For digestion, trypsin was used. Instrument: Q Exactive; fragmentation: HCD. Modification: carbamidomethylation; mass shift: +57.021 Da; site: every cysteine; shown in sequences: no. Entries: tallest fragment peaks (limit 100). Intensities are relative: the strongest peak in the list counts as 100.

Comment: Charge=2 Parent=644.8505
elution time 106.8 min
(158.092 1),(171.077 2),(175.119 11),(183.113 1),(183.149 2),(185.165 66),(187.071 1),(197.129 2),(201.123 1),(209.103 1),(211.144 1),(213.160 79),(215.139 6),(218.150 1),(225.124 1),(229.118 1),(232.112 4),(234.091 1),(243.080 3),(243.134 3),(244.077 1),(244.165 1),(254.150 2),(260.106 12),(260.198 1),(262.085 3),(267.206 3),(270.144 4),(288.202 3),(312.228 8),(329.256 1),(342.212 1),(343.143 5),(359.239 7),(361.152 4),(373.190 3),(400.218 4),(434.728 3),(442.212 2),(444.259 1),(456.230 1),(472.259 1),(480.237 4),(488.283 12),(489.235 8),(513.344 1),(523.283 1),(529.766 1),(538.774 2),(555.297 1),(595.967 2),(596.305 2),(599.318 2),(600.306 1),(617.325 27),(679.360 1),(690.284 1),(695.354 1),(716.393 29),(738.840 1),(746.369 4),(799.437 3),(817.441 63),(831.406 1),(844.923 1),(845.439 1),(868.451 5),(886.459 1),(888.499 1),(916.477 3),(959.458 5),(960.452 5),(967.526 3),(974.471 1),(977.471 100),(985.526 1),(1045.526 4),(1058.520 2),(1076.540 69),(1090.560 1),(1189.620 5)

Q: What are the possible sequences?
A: VLVCTVEEAIR [high, 99%]

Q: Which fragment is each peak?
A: 175.119 y1, 288.202 y2, 359.239 y3, 488.283 y4, 617.325 y5, 716.393 y6, 817.441 y7, 977.471 y8, 489.235 y8(2+), 1076.540 y9, 538.774 y9(2+), 1189.620 y10, 213.160 b2, 312.228 b3, 472.259 b4, 158.092 y1-NH3, 342.212 y3-NH3, 599.318 y5-H2O, 799.437 y7-H2O, 400.218 y7-H2O(2+), 959.458 y8-H2O, 960.452 y8-NH3, 480.237 y8-H2O(2+), 1058.520 y9-H2O, 529.766 y9-H2O(2+), 555.297 b5-H2O, 185.165 a2, 183.113 TV-H2O internal, 201.123 TV internal, 229.118 VE internal, 232.112 VC-CO internal, 234.091 CT-CO internal, 244.077 CT-H2O internal, 260.106 VC internal, 262.085 CT internal, 343.143 VCT-H2O internal, 361.152 VCT internal, 373.190 LVC internal